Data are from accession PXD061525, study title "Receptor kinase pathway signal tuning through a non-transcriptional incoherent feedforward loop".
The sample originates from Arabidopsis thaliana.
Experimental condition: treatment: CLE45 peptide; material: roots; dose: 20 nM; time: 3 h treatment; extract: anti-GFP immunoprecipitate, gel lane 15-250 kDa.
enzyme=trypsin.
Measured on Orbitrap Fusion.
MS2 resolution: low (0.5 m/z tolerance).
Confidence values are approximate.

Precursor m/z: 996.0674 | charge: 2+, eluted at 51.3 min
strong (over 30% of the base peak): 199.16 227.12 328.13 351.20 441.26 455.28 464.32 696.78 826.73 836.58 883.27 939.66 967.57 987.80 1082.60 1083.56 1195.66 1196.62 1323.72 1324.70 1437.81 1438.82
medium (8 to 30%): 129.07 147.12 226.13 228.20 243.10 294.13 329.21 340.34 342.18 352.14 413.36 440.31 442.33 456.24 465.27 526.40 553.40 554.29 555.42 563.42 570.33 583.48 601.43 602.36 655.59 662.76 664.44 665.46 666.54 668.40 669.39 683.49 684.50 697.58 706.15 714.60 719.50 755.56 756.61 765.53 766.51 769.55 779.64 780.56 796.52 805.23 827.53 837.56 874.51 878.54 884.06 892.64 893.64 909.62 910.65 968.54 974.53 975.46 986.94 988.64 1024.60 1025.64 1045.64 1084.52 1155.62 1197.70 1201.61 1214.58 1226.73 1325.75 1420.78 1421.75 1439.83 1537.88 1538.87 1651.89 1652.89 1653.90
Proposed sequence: ILIDVNKIDMATTVLGFK, probability 0.99
PTMs: none | Molecular formula: C91H155N21O26S | Calculated monoisotopic mass: 1990.1173 Da | Bonds covered: 17 of 17 | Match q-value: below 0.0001 | Precursor neutral mass: 1990.120 Da | Residues the ladder does not order: none
Identified fragments: 1082.60 y10; 1195.66 y11; 227.12 b2; 1083.56 y10 isotope; 351.20 y3; 883.27 y16^2; 1437.81 y13; 1438.82 y13 isotope; 464.32 y4; 455.28 b4; 199.16 a2; 967.57 y9; 836.58 y8; 826.73 y15^2; 1323.72 y12; 939.66 y17^2; 909.62 b8; 765.53 y7; 526.40 a5; 968.54 y9 isotope; 664.44 y6; 1024.60 b9; 294.13 y2; 456.24 b4 isotope; 563.42 y5; 796.52 b7; 147.12 y1; 1025.64 b9 isotope; 554.29 b5; 837.56 y8 isotope; 910.65 b8 isotope; 465.27 y4 isotope; 766.51 y7 isotope; 1651.89 y15; 668.40 b6; 1155.62 b10; 719.50 y13^2; 352.14 y3 isotope; 892.64 b8-17; 340.34 b3; 129.07 y1-18; 1421.75 y13-17 isotope; 1420.78 y13-17; 1226.73 b11